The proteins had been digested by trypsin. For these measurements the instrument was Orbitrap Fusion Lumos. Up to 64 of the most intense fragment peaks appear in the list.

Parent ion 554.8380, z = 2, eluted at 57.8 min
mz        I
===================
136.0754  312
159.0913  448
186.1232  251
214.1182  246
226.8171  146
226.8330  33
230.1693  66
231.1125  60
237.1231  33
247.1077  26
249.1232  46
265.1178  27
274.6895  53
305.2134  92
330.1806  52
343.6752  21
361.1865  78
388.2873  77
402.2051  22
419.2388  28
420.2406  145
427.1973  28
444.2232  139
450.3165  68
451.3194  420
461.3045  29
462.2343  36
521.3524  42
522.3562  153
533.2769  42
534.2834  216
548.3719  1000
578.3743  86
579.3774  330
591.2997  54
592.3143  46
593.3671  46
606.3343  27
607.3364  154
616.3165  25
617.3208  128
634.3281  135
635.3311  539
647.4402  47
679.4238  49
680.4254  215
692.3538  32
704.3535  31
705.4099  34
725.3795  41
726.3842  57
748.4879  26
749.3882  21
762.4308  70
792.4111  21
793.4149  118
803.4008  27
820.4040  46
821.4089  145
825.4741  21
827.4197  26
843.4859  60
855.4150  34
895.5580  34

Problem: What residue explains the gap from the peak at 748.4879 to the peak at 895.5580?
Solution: gap=147.0701; residue=phenylalanine (F); residue mass=147.0684

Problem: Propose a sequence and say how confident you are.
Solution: NVFTVPK[TMTpro] - very strong

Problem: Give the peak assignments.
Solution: 548.3719 -> y2, 451.3194 -> y1, 186.1232 -> a2, 214.1182 -> b2, 444.2232 -> b4-H2O, 305.2134 -> intact tag, 361.1865 -> b3, 647.4402 -> y3, 462.2343 -> b4, 895.5580 -> y5, 748.4879 -> y4

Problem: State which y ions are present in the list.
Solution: y1, y2, y3, y4 and y5.

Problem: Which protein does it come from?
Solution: Translation initiation factor IF-2 (infB, Q6MMS6), residues 883 to 889.